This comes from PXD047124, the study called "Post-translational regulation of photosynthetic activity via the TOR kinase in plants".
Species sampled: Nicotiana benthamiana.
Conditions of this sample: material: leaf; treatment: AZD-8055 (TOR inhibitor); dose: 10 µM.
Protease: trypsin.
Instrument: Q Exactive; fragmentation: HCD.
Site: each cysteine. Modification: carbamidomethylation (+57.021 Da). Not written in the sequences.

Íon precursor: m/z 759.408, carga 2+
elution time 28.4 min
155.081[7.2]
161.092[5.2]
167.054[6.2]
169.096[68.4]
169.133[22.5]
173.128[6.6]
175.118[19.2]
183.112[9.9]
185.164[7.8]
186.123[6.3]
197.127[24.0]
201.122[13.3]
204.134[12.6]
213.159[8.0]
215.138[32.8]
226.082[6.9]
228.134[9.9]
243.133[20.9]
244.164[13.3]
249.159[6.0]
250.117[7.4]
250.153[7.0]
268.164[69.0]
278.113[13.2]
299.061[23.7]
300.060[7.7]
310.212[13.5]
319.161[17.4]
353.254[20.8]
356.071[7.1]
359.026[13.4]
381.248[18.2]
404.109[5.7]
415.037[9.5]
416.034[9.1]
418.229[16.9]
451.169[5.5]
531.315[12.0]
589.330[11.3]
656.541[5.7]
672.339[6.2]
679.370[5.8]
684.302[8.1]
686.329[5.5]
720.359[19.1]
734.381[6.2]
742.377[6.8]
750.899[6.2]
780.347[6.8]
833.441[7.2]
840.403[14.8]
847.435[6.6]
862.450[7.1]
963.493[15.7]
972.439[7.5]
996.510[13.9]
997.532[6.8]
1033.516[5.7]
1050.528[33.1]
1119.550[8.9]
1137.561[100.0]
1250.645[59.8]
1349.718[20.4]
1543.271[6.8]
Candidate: APVISSTTETLVDGK
Confidence: 99%
PTMs: none; Theoretical neutral mass: 1516.7985 Da; Intensity explained: 65%; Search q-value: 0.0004; Measured neutral mass: 1516.801 Da; Stretches of unproven order: A1-P2, T8-T10, G14-K15
Fragment annotation: 169.096 is b2+; 169.133 is PV-CO internal; 173.128 is IS-CO internal; 183.112 is IS-H2O internal; 185.164 is VI-CO internal; 186.123 is y2-H2O+; 197.127 is PV internal; 201.122 is IS internal; 204.134 is y2+; 213.159 is VI internal; 215.138 is TL internal; 250.153 is b3-H2O+; 268.164 is b3+; 310.212 is PVI internal; 319.161 is y3+; 353.254 is a4+; 381.248 is b4+; 418.229 is y4+; 531.315 is y5+; 750.899 is p-NH3++; 862.450 is y8+; 963.493 is y9+; 1050.528 is y10+; 1119.550 is y11-H2O+; 1137.561 is y11+; 1250.645 is y12+; 1349.718 is y13+